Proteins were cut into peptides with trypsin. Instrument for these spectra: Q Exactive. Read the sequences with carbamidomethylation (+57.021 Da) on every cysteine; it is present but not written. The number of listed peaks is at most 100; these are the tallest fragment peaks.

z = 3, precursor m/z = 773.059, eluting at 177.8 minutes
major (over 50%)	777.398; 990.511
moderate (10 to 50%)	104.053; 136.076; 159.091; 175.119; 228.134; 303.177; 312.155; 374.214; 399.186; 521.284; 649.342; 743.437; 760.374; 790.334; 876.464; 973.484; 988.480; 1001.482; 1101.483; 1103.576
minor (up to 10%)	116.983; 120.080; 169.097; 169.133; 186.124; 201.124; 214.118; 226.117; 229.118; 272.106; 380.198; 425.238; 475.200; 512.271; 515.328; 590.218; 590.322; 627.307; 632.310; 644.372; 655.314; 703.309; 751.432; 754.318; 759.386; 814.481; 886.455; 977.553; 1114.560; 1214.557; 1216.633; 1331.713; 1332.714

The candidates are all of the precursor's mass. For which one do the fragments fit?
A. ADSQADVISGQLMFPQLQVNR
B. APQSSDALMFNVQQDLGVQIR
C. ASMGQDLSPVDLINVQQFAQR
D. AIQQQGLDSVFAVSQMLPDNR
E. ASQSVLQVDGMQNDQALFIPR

C
In terms of matched b and y ions, the counts are 2 for A, 3 for B, 16 for C, 1 for D and 1 for E.

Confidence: almost certain, 99%
Fragment assignments: y8 = 990.511; y6 = 777.398; y7 = 876.464; int PVD = 312.155; y5 = 649.342; y4 = 521.284; b11 = 1101.483; y1 = 175.119; y3 = 374.214; imm. M = 104.053; y9 = 1103.576; b8 = 790.334; int SPVD = 399.186; y2 = 303.177; int IN = 228.134; y8-NH3 = 973.484; y6-NH3 = 760.374; b12 = 1214.557; y5-NH3 = 632.310; b7 = 703.309; b6 = 590.218; int DL = 229.118; imm. F = 120.080; int LS = 201.124; b3-H2O = 272.106; int NV = 214.118; int PVDL = 425.238; int NV-CO = 186.124; b5 = 475.200; y11 M+1 = 1332.714; y11 = 1331.713; y20-H2O²⁺ = 1114.560